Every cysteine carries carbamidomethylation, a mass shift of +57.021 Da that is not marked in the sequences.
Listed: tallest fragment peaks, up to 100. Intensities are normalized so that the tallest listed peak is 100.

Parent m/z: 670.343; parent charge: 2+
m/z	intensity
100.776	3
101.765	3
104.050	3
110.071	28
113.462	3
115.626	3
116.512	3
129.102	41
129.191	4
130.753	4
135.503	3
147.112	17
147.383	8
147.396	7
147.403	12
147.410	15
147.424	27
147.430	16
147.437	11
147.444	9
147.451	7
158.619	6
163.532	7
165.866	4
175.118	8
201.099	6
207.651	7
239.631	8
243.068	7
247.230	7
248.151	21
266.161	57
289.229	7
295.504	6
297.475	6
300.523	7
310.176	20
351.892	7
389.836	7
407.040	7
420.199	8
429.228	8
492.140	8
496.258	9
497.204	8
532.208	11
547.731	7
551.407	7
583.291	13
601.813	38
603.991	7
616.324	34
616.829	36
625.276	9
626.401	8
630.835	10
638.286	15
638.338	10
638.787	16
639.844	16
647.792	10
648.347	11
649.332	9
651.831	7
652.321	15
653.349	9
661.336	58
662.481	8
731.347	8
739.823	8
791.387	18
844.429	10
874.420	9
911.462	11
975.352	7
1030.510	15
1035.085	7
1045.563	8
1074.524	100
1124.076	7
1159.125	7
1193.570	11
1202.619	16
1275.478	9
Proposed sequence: HKYNTLSWYK - 99%
Modifications: none
Elemental formula: C64H90N16O16
Calculated monoisotopic mass: 1338.6721 Da
Share of listed intensity explained: 44%
Backbone bonds with an ion: 7 of 9
Observed mass: 1338.671 Da
Assignments: 110.071 imm. H | 129.102 y1-18 | 147.112 y1 | 248.151 b2-18 | 266.161 b2 | 310.176 y2 | 429.228 b3 | 496.258 y3 | 583.291 y4 | 601.813 y9^2 | 661.336 precursor-18^2 | 844.429 b7 | 911.462 y7 | 1030.510 b8 | 1074.524 y8 | 1193.570 b9 | 1202.619 y9

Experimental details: Sample conditions: run type: standard. These are HCD spectra. The sample consists of synthetic peptides.